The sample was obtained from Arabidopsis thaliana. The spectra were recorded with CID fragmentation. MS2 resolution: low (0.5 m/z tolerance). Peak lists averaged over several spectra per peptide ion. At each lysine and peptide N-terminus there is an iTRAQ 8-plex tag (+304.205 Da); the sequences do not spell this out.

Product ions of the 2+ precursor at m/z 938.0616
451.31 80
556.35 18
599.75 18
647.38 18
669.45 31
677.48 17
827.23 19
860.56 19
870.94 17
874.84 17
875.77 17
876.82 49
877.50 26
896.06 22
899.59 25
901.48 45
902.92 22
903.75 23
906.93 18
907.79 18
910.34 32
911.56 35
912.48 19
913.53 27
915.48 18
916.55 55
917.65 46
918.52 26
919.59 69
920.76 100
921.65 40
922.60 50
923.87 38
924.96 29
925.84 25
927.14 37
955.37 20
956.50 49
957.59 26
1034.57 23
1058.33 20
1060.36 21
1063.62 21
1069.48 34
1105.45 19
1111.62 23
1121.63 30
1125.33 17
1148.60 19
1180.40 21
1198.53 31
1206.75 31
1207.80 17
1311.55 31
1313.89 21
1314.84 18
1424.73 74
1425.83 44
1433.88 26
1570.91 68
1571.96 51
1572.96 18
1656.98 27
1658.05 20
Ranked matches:
- HNITADIELIK (prob. 99%)
Modifications: only the fixed ones
Molecular formula: C70[13C]14H143N21[15N]2O24
Share of listed intensity explained: 31%
Organism: Arabidopsis thaliana
Explained peaks:
  451.31 y1
  556.35 b2
  669.45 b3
  677.48 y3
  919.59 y5
  956.50 b6
  957.59 b6 M+1
  1034.57 y6
  1069.48 b7
  1105.45 y7
  1198.53 b8
  1206.75 y8
  1207.80 y8 M+1
  1311.55 b9
  1424.73 b10
  1425.83 b10 M+1
  1433.88 y10